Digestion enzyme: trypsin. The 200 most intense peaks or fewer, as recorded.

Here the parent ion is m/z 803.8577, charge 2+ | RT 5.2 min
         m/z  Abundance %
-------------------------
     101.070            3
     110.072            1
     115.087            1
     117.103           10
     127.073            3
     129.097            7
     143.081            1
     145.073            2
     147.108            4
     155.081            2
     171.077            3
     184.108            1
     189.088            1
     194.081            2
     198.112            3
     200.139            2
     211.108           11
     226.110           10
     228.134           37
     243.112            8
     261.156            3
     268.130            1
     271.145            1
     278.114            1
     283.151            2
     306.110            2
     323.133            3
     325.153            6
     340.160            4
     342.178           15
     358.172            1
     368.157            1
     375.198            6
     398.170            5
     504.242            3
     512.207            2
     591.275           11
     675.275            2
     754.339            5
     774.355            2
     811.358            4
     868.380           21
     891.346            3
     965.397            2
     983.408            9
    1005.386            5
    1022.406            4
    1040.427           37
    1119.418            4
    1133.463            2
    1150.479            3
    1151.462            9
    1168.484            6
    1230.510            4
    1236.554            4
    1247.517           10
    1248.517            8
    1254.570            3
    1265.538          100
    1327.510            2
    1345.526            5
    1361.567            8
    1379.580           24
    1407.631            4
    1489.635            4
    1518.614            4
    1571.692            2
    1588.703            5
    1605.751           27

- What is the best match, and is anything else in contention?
  VQNPQGDGGYSENNK
Confidence in the match: 0.99

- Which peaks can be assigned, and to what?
  imm Q 101.07, a2+ 200.14, b2-NH3+ 211.11, b2+ 228.13, y2+ 261.16, int. GGY 278.11, b3-NH3+ 325.15, int. QNP 340.16, b3+ 342.18, y3-NH3+ 358.17, y3+ 375.20, int. PQGD 398.17, y4+ 504.24, y10-NH3++ 512.21, y5+ 591.28, y6+ 754.34, y7+ 811.36, y8+ 868.38, y9-H2O+ 965.40, y9+ 983.41, y10+ 1040.43, y11-H2O+ 1150.48, y11-NH3+ 1151.46, y11+ 1168.48, y12+ 1265.54, y13-H2O+ 1361.57, y13+ 1379.58, y14-H2O+ 1489.64

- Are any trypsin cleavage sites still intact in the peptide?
  There are none.

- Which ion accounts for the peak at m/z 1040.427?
  The peak at m/z 1040.427 is the ion y10+, which here means the last 10 residues (GDGGYSENNK), charge 1+.